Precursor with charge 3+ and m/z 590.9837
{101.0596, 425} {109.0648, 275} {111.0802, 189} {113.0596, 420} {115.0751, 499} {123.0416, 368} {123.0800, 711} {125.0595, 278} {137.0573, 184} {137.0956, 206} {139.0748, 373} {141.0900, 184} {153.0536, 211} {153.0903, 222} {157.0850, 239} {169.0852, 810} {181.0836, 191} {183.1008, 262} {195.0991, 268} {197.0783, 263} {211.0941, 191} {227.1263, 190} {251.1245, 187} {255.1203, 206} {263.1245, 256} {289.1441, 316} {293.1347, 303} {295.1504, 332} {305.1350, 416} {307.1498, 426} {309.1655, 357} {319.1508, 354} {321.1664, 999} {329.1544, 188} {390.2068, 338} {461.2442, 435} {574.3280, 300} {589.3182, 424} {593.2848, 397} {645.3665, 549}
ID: W[Dioxidation]VGGPEIELIAIATGGR
Assignment confidence: speculative, 35%
Peaks accounted for:
390.2068: y_4
461.2442: y_5
574.3280: y_6
645.3665: y_7

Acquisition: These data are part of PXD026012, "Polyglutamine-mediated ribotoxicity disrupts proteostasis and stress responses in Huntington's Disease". The study's record names Homo sapiens and Mus musculus. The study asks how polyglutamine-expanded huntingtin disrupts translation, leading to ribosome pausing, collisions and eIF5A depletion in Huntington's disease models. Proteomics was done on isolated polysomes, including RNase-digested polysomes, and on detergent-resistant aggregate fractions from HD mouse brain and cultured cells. Experimental condition: method: HCD, Orbitrap MS/MS peak list (MaxQuant). The protease used was trypsin. Charge deconvolution was applied to those fragments whose charge was readable.